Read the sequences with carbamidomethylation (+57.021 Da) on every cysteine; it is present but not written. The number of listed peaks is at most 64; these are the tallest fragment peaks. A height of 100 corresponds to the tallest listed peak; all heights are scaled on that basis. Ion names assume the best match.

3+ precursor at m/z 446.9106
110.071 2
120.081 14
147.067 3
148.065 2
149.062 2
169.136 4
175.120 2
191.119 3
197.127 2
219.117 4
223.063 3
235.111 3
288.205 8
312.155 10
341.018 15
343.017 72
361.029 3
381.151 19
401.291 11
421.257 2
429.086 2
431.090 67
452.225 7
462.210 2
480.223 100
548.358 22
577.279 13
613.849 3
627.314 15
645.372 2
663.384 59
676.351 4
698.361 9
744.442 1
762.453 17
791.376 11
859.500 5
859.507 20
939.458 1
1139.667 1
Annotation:
mz,ion
175.12,y1 +R
288.21,y2 +L
401.29,y3 +I
548.36,y4 +F
663.38,y5 +D
762.45,y6 +V
859.50,y7 +P
381.15,b4
480.22,b5 +V
577.28,b6 +P
676.35,b7 +V
791.38,b8 +D
645.37,y5-H2O
744.44,y6-H2O
421.26,y7-H2O^2+
462.21,b5-H2O
452.23,a5
312.16,internal-PVD
110.07,imm(H)
120.08,imm(F)
Candidate sequences:
* HGGEVPVDFILR	99%
Mods: none | Molecular formula: C61H95N17O17 | Theoretical neutral mass: 1337.7092 Da | Matched intensity: 57% | Bond coverage: 8 of 11 | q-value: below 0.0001

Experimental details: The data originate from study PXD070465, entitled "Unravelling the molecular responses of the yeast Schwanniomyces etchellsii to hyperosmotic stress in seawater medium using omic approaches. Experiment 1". Schwanniomyces etchellsii was grown in freshwater-based (YPD) or seawater-based (SW-YPD) medium and sampled at different growth stages. Proteomes were compared to find molecular features behind its halotolerance. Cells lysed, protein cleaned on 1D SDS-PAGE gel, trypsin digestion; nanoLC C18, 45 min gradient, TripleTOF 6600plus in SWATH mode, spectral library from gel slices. Sample details: organism: Schwanniomyces etchellsii; strain: CECT 11406; material: yeast cells. Proteins were cut into peptides with trypsin. Source instrument: TripleTOF 6600+.